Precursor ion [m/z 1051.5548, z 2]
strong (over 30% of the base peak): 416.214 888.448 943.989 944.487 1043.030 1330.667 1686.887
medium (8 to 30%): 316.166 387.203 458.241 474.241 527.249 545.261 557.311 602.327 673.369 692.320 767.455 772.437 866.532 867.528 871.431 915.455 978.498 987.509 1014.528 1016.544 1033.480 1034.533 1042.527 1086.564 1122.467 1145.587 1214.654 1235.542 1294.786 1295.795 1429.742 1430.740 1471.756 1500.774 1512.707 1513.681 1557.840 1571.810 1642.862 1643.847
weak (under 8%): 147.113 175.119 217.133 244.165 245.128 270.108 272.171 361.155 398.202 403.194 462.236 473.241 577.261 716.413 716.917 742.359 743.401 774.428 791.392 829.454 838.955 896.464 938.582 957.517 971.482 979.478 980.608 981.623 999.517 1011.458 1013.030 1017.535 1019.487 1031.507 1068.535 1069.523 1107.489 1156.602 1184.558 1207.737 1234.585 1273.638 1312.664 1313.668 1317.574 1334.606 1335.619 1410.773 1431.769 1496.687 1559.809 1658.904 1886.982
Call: KSPFAAAVGQEKPVFEPGDK 0.99
Modified residues: none
Chemical formula: C96H148N24O29
Monoisotopic mass: 2101.0844 Da
Precursor mass error: +5.1 ppm
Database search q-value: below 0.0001
Protein's organism: Homo sapiens
Measured neutral mass: 2101.095 Da
Identified fragments: 416.214: y4 | 1330.667: y12 | 944.487: y18^2 isotope | 888.448: y8 | 943.989: y18^2 | 1043.030: p-17^2 | 1686.887: b16 | 772.437: b8 | 1042.527: p-18^2 | 1430.740: y13 isotope | 1429.742: y13 | 1500.774: y14 | 1571.810: y15 | 1016.544: y9 | 987.509: y19^2 | 458.241: int PFAAA | 1214.654: b12 | 978.498: b19^2 | 673.369: b7 | 1086.564: b11 | 387.203: int PFAA | 545.261: y5 | 316.166: int PFA | 692.320: y6 | 557.311: int PFAAAV | 602.327: b6 | 871.431: y8-17 | 527.249: y5-18 | 1557.840: b15 | 1642.862: y16 | 1145.587: y10 | 1068.535: b11-18 | 398.202: y4-18 | 270.108: int PGD | 999.517: y9-17 | 829.454: b9 | 1313.668: y12-18 isotope | 1273.638: y11 | 1410.773: b14 | 147.113: y1 | 957.517: b10 | 1658.904: a16 | 791.392: y7 | 473.241: int PVFE | 1886.982: y18 | 217.133: int PF-28 | 1069.523: b11-17 | 245.128: int PF | 1312.664: y12-18

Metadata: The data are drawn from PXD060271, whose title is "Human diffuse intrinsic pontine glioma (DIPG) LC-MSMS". Organism of origin: Homo sapiens. Proteolysis: trypsin. Acquired on Q Exactive HF with HCD.